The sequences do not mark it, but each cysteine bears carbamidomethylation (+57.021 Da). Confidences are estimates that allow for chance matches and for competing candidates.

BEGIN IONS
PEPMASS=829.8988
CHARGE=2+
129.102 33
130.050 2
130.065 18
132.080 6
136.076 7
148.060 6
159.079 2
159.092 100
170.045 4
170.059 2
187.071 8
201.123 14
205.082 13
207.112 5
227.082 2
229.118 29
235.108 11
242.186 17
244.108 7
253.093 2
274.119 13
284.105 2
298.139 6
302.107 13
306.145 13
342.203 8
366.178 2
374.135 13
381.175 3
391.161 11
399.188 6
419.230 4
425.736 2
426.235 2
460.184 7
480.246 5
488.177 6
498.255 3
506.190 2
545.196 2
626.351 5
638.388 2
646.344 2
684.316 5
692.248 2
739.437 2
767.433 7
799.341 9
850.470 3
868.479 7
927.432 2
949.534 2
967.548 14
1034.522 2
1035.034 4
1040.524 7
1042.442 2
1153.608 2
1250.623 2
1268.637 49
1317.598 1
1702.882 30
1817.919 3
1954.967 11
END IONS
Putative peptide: VELKPAETVGEDWGQ[Deamidated] - very strong
Mods: deamidation on Q15; Elemental formula: C73H111N17O27; Calculated mass: 1657.7835 Da; Precursor mass error: -0.3 ppm; Cleavages seen: 10 of 14; From protein: Putative lysine biosynthesis protein LysW (NVIE_016510, A0A060HH68); Observed mass: 1657.783 Da; Order taken from the database: V1-E2, K4-A6, G10-E11
Fragment ions: y1-H2O at 130.05; y1 at 148.06; imm W at 159.09; y2-H2O at 187.07; a2 at 201.12; y2 at 205.08; b2 at 229.12; int(LK) at 242.19; int(WG) at 244.11; int(PAE) at 298.14; b3 at 342.20; y3-NH3 at 374.14; y3 at 391.16; int(PAET) at 399.19; b8-H2O(2+) at 425.74; int(KPAE) at 426.24; y4-H2O at 488.18; int(PAETV) at 498.26; y4 at 506.19; b6 at 638.39; y6 at 692.25; a7 at 739.44; b7 at 767.43; b8-H2O at 850.47; b8 at 868.48; b9-H2O at 949.53; b9 at 967.55; b11 at 1153.61; b12-H2O at 1250.62; b12 at 1268.64; y12 at 1317.60

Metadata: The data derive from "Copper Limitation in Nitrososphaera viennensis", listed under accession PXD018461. Sample species: Nitrososphaera viennensis EN76. Sample details: strain: EN76; material: cells; treatment: copper limitation (TETA chelator); time: 13 days; extract: TRIzol protein extract. The peptides come from proteins digested with trypsin. Note that the instrument was Q Exactive Plus. The software merged each recognised isotope cluster into one peak at charge 1.